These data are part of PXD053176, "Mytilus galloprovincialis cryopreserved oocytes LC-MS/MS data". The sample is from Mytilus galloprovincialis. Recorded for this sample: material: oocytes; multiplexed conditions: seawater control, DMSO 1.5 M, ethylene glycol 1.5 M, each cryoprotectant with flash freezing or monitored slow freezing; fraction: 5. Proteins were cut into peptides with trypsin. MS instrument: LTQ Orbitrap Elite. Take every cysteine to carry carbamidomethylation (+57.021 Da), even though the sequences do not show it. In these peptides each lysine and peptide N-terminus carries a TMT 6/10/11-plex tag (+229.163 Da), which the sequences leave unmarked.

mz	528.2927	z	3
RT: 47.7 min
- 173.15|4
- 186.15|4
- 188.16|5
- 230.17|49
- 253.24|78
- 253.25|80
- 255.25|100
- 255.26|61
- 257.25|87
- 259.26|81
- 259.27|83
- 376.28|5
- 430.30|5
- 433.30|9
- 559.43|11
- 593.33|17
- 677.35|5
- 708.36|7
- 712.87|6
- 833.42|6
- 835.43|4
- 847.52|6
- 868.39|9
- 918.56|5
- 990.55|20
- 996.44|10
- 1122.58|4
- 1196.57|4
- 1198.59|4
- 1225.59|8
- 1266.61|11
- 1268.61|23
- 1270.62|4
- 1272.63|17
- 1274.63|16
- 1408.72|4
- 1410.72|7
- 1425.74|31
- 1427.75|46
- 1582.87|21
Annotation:
ion	m/z
intact tag	230.17
p	1582.87
b4	990.55
y3	593.33
a1	559.43
y6	996.44
y2	433.30
y5	868.39
y4	708.36
a3	847.52
y1	376.28
Suggested sequence: KQCDCGK, strong, 90%
PTMs: only the fixed ones; Matched intensity: 17%; Protein: Cytochrome c oxidase subunit 5b (MGAL_10B081062, A0A8B6G2D2); Species: Mytilus galloprovincialis; Stretches of unproven order: none